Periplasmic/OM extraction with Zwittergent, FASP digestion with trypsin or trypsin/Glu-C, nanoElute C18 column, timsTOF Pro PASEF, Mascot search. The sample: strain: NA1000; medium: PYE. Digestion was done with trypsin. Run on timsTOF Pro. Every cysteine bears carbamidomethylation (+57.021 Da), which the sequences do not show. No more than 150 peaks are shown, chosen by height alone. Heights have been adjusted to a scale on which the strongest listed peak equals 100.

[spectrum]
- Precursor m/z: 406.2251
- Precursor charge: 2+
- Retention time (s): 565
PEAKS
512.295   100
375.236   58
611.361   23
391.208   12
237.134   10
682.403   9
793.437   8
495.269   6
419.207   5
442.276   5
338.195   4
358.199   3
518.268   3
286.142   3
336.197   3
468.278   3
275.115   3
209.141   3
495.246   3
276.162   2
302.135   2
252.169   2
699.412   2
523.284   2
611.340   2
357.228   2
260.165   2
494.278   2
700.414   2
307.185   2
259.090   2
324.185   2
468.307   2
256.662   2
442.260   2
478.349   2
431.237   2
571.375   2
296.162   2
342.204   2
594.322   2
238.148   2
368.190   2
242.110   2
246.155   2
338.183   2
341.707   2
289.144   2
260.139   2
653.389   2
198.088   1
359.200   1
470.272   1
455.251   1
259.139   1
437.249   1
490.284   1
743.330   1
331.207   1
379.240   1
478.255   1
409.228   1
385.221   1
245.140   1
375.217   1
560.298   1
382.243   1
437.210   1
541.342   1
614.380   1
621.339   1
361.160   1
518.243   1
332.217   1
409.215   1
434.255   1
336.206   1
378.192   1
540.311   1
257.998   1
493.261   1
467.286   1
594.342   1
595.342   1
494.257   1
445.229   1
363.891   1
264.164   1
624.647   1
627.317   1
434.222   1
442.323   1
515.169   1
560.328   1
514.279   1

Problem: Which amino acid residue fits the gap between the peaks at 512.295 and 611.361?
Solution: Subtraction gives 99.066, which matches the residue mass of valine (V) (99.068).

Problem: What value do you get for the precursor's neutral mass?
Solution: Neutral mass: 810.436 Da; formula: (m/z − 1.00728) × 2.

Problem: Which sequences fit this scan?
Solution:
1. EAVHVTR 0.99

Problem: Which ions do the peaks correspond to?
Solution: 209.141 [internal VH-CO] | 237.134 [internal VH] | 259.139 [y2-NH3] | 276.162 [y2] | 336.206 [internal VHV] | 338.183 [internal HVT] | 341.707 [y6 2+] | 357.228 [y3-H2O] | 375.236 [y3] | 419.207 [b4-H2O] | 437.210 [b4] | 437.249 [internal VHVT] | 494.278 [y4-H2O] | 495.269 [y4-NH3] | 512.295 [y4] | 518.268 [b5-H2O] | 594.342 [y5-NH3] | 611.361 [y5] | 682.403 [y6]

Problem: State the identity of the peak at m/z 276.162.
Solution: Peak m/z 276.162 -> y2: the last 2 residues (TR), charge 1+.

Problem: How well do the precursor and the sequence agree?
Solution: Expected m/z 406.2247; deviation +1.0 ppm.

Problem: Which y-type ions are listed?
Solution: y2, y3, y4, y5 and y6.